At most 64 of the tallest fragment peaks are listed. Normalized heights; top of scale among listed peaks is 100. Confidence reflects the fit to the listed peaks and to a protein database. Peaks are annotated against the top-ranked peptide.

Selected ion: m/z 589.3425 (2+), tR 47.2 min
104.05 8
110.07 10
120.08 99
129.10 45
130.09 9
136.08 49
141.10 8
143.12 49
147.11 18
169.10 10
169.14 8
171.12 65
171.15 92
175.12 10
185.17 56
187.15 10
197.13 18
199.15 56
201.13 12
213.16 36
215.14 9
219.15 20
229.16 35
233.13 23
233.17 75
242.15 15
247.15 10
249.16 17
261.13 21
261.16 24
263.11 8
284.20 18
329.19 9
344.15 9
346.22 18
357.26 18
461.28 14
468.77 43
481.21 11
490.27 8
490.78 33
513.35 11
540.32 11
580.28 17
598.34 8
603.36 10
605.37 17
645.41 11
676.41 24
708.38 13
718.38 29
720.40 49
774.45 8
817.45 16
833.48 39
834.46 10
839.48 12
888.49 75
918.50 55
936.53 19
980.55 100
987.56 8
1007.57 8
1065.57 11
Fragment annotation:
  229.16 y2
  357.26 y3
  513.35 y5
  676.41 y6
  839.48 y7
  936.53 y8
  468.77 y8^2
  1007.57 y9
  171.12 b2
  242.15 b3
  143.12 a2
  481.21 internal PYYG
  580.28 internal PYYGV
  708.38 internal PYYGVK
  136.08 imm Y
Best match: AVAPYYGVKPL (almost certain)
Calculated monoisotopic mass: 1176.6543 Da; Intensity explained: 23%; Bonds covered: 7 of 10; Neutral mass: 1176.670 Da

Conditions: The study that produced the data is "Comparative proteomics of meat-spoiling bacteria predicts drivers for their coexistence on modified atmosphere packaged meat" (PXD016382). Sample details: material: bacterial cells; medium: meat simulation medium; time: exponential growth phase. For digestion, trypsin was used. Acquisition details: instrument Q Exactive HF-X, fragmentation HCD.